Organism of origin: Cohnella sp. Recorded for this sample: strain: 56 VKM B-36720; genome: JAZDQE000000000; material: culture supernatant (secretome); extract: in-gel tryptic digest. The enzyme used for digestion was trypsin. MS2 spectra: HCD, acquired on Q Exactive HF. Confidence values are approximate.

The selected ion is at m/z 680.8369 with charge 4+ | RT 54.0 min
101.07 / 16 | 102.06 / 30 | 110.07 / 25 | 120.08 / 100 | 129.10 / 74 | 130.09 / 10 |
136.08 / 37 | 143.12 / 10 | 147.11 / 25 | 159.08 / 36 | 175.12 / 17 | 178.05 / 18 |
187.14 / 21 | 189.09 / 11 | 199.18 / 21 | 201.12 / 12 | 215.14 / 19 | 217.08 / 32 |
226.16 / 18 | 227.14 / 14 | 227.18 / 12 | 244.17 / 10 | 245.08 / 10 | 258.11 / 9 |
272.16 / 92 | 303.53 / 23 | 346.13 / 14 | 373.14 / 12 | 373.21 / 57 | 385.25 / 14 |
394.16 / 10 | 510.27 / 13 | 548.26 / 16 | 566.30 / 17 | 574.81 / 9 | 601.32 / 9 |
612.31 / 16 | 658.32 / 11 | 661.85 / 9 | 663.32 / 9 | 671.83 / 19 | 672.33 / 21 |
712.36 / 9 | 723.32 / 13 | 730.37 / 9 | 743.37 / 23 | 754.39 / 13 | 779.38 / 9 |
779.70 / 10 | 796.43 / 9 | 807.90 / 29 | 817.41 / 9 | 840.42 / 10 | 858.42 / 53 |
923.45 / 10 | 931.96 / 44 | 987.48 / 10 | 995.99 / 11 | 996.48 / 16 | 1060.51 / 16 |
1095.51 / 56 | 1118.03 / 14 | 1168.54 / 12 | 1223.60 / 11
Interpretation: TGLLTDEQFTEYVKPEDMIHPKE
Estimated confidence: 0.99
Alternative assignments: none close
Modifications: none; Chemical formula: C121H186N28O41S; Theoretical neutral mass: 2719.3051 Da; Error: +4.9 ppm; Intensity explained: 74%; Backbone bonds with an ion: 15 of 22; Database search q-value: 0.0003; Measured neutral mass: 2719.318 Da
Interpreted peaks: 373.21 [y3 +PKE], 510.27 [y4 +H], 754.39 [y6 +MI], 1095.51 [y9 +PED], 548.26 [y9^2], 1223.60 [y10 +K], 612.31 [y10^2], 661.85 [y11^2 +V], 743.37 [y12^2 +Y], 807.90 [y13^2 +E], 931.96 [y15^2 +FT], 995.99 [y16^2 +Q], 1060.51 [y17^2 +E], 1118.03 [y18^2 +D], 1168.54 [y19^2 +T], 159.08 [b2 +TG], 272.16 [b3 +L], 385.25 [b4 +L], 601.32 [b6 +TD], 730.37 [b7 +E], 858.42 [b8 +Q], 923.45 [y15-17^2], 712.36 [b7-18], 840.42 [b8-18], 987.48 [b9-18], 244.17 [a3], 187.14 [int. LT-28], 189.09 [int. TD-28], 199.18 [int. LL-28], 215.14 [int. LT], 217.08 [int. TD], 226.16 [int. KP], 227.18 [int. LL], 245.08 [int. DE], 258.11 [int. EQ], 346.13 [int. TDE], 373.14 [int. DEQ], 394.16 [int. TEY], 101.07 [imm(Q)], 102.06 [imm(E)], 110.07 [imm(H)], 120.08 [imm(F)], 136.08 [imm(Y)]